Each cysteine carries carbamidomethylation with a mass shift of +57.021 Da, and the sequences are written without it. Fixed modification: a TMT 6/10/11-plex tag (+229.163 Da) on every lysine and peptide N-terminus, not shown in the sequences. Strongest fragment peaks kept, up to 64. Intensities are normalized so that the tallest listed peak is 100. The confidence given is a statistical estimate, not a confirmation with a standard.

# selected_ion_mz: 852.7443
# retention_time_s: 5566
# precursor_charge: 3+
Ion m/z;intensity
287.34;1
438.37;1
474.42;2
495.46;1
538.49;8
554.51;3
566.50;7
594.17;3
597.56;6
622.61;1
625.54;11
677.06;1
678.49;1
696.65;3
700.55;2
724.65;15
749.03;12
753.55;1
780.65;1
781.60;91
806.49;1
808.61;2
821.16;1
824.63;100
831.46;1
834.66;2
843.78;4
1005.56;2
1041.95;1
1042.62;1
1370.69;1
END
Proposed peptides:
#1 GNP(ox)GPTGTIGDTGPP(ox)GLQGM(ox)P(ox)GER	unlikely, 25%
Ion assignments:
| m/z | ion |
|---|---|
| 554.51 | b4-NH3 |
| 594.17 | y11++ |
| 808.61 | b7-H2O |
| 1370.69 | b13 |

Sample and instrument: The specimen is from Mus musculus. Cleaved with trypsin. The spectra come from Orbitrap Fusion Lumos, and fragmentation was by CID. Fragments were measured at unit resolution, so match them within 0.5 m/z.